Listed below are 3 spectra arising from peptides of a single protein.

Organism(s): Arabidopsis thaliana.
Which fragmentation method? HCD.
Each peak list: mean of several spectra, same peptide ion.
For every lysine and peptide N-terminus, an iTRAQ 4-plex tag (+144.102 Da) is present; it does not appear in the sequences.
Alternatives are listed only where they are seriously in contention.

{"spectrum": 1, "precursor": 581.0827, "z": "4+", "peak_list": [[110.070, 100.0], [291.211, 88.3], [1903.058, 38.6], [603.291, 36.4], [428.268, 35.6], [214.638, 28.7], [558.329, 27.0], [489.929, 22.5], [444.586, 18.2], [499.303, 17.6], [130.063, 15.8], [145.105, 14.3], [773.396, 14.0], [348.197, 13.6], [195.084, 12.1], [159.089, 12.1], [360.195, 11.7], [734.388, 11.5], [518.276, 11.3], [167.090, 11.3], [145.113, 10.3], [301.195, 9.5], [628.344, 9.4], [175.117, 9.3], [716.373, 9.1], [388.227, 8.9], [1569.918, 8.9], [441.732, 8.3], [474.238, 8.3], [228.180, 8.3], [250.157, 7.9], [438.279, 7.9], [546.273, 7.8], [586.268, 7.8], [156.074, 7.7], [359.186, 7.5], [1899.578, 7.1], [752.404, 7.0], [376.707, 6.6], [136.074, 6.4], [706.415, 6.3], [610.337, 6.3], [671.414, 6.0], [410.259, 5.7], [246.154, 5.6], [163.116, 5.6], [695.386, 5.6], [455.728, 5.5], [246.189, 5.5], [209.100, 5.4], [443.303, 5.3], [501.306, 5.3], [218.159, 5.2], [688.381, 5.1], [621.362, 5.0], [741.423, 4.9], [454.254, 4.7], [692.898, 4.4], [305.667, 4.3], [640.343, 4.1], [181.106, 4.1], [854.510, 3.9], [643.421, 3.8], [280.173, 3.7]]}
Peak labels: imm H at 110.070, whole tag at 145.105, imm W at 159.089, internal GH-CO at 167.090, internal AH-CO at 181.106, internal GH at 195.084, internal AH at 209.100, y2(2+) at 214.638, a1 at 218.159, b1 at 246.154, y3(2+) at 250.157, y1 at 291.211, y4-H2O(2+) at 305.667, b2 at 360.195, internal KD at 388.227, y2-H2O at 410.259, y2 at 428.268, internal GIK at 443.303, b7(2+) at 455.728, b11(3+) at 489.929, y3 at 499.303, internal IKD at 501.306, a3 at 518.276, b3 at 546.273, internal GIKD at 558.329, b4-NH3 at 586.268, b4 at 603.291, y4-H2O at 610.337, y8(2+) at 621.362, y4 at 628.344, a5 at 688.381, y10(2+) at 706.415, b5 at 716.373, b11(2+) at 734.388, y5 at 741.423, b6 at 773.396, y6 at 854.510
Candidate peptides:
1) TNWGIGHGIKDILEAHK	0.99

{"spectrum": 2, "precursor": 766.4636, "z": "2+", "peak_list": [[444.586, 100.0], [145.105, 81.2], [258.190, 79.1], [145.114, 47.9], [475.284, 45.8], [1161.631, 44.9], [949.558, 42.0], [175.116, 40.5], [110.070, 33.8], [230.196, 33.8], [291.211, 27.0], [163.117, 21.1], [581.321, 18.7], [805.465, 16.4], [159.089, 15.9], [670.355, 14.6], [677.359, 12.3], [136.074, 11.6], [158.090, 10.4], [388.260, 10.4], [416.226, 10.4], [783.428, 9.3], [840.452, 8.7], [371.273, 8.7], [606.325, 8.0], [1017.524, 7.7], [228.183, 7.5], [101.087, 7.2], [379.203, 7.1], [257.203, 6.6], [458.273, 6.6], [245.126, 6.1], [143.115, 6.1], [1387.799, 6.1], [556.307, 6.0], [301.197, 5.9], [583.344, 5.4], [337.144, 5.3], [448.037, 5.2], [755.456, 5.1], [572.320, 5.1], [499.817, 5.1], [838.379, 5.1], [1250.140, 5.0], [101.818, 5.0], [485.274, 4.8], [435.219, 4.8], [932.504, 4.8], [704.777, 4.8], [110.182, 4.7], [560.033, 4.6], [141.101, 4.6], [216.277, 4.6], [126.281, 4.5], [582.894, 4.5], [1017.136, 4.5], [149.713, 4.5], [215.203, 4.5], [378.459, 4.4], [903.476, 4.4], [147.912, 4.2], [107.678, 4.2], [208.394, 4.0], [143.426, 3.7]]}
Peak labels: whole tag at 145.105, y1-NH3 at 158.090, y1 at 175.116, a1 at 230.196, b1 at 258.190, b2 at 371.273, y3 at 379.203, internal KAN at 458.273, y7(2+) at 475.284, internal PDK at 485.274, internal PDKA at 556.307, y9-H2O(2+) at 572.320, y9(2+) at 581.321, b4 at 583.344, y5 at 606.325, internal PDKAN at 670.355, y6 at 677.359, internal PDKANL at 783.428, y7 at 949.558, y9 at 1161.631
Candidate peptides:
1) LIPDKANLGFR	0.99

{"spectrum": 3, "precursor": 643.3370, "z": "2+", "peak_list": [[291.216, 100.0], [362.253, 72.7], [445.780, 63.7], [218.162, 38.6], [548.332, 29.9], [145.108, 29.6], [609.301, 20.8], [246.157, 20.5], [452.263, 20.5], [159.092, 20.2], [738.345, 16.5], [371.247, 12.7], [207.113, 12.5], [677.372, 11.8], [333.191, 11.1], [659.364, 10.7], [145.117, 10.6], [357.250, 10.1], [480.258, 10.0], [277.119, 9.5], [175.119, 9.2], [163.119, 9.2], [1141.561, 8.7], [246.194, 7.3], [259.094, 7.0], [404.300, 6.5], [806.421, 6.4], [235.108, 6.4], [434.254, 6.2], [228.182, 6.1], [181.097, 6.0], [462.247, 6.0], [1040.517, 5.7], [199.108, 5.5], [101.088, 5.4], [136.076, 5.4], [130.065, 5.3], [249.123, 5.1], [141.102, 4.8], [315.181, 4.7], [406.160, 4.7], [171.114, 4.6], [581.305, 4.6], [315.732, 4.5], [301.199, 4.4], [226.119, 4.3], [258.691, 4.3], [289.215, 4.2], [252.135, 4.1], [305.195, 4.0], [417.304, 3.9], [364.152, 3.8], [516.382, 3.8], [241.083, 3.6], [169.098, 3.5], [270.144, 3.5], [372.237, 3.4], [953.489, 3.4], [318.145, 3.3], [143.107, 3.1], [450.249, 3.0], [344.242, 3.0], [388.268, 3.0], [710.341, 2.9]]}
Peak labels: whole tag at 145.108, imm W at 159.092, internal SF-CO at 207.113, a1 at 218.162, internal SF at 235.108, internal EE-H2O at 241.083, b1 at 246.157, internal FE-CO at 249.123, internal EE at 259.094, internal FE at 277.119, y1 at 291.216, a2 at 305.195, b2-H2O at 315.181, b2 at 333.191, y2-H2O at 344.242, y2 at 362.253, internal SFE at 364.152, internal FEE at 406.160, a3 at 452.263, b3-H2O at 462.247, b3 at 480.258, y3 at 548.332, a4 at 581.305, b4 at 609.301, y4-H2O at 659.364, y4 at 677.372, a5 at 710.341, b5 at 738.345, y5 at 806.421, y6 at 953.489, y7 at 1040.517
Candidate peptides:
1) TSFEEWAK	0.99

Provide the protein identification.
Photosystem I P700 chlorophyll a apoprotein A1 (psaA, P56766).

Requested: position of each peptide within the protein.
TSFEEWAK (21-28), TNWGIGHGIKDILEAHK (311-327), LIPDKANLGFR (560-570).

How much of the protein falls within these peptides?
Residues covered: 36; residues in the protein: 750; coverage: 5%.